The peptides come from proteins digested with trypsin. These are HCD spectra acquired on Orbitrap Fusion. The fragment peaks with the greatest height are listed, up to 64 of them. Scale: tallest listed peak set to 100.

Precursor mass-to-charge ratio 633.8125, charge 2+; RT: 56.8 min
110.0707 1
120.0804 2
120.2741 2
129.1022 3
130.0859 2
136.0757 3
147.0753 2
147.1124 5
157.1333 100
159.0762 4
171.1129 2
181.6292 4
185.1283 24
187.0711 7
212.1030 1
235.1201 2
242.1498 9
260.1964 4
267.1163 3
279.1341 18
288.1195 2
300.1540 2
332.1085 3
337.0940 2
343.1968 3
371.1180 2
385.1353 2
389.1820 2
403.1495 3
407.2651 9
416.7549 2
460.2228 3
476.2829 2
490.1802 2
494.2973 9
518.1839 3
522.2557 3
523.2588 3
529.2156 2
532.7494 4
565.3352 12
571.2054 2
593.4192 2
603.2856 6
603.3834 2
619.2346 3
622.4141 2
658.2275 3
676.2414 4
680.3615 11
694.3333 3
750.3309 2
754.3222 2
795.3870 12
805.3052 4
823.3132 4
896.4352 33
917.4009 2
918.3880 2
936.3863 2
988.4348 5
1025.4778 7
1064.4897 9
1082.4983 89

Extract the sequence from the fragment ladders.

The precursor ion at m/z 633.8125 carries charge 2+, so its neutral mass is 1265.610 Da.

y series | from C-terminus | start H2O + H+ (19.018):
y1 147.1124: +128.0946 = K
y2 260.1964: +113.0840 = L/I
y3 407.2651: +147.0687 = F
y4 494.2973: +87.0322 = S
y5 565.3352: +71.0379 = A
y6 680.3615: +115.0263 = D
y7 795.3870: +115.0255 = D
y8 896.4352: +101.0482 = T
y9 1025.4778: +129.0426 = E
y10 1082.4983: +57.0205 = G
MH+ minus the last y ion: 184.12 = tentatively A + L/I, order unknown

b series (read from the N-terminus; start 1.007, a proton):
b2 185.1283: +184.1210 = tentatively A + L/I, order unknown
b3 242.1498: +57.0215 = G

These singly charged ions give only part of the sequence: {184.1210}GETDDASFLK. Any L could be I.

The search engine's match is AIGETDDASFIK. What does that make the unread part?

The gap of 184.1210 is AI, calculated 184.121.
Total: 1265.614 Da calculated, 1265.610 Da from the precursor.

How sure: high, 99%
Peak labels: a2 at 157.1333; y10 at 1082.4983; y8 at 896.4352; b2 at 185.1283; y7 at 795.3870; y5 at 565.3352; y6 at 680.3615; y4 at 494.2973; b3 at 242.1498; y3 at 407.2651; y10-18 at 1064.4897; y9 at 1025.4778; int. GE at 187.0711; y1 at 147.1124; y2 at 260.1964; y10-18^2 at 532.7494; int. AS at 159.0762; int. TDD at 332.1085; y1-18 at 129.1022; y1-17 at 130.0859; F immonium at 120.0804; int. GET at 288.1195; int. IG at 171.1129; int. IGE at 300.1540; y4-18 at 476.2829